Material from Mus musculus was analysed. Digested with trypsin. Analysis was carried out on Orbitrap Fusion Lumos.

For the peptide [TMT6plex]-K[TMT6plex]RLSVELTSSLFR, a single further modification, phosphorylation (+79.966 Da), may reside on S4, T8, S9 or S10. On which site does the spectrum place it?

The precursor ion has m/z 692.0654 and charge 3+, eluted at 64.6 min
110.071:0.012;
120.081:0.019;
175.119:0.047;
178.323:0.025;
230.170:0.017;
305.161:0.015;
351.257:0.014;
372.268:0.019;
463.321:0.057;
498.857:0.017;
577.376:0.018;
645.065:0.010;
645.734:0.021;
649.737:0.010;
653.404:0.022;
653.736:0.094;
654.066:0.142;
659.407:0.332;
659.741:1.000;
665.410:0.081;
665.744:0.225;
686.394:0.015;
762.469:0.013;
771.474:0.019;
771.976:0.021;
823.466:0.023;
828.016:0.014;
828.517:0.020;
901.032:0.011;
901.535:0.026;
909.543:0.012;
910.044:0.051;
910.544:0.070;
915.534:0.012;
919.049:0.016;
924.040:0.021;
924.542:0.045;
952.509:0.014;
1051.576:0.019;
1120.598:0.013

The location is S4: [TMT6plex]-K[TMT6plex]RLS[Phospho]VELTSSLFR. The evidence from y7 at 823.466, y8 at 952.509 and y9 at 1051.576 fits S4 and not T8. There is a fit between y7 at 823.466, y8 at 952.509 and y9 at 1051.576 and S4, and none between y7 at 823.466, y8 at 952.509 and y9 at 1051.576 and S9. A fit to y7 at 823.466, y8 at 952.509 and y9 at 1051.576 is obtained with S4 and not with S10.

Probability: 99%
Peak labels: 120.081 [immonium F]; 175.119 [y1]; 230.170 [cleaved tag]; 305.161 [y2-17]; 372.268 [b2^2+]; 463.321 [b4-98^2+]; 577.376 [b6-98^2+]; 659.407 [precursor-98^3+]; 686.394 [precursor-17^3+]; 771.474 [b10-98^2+]; 771.976 [b10-98^2+ 13C]; 823.466 [y7]; 828.016 [b11-98^2+]; 828.517 [b11-98^2+ 13C]; 952.509 [y8]; 1051.576 [y9]; 1120.598 [y10-98]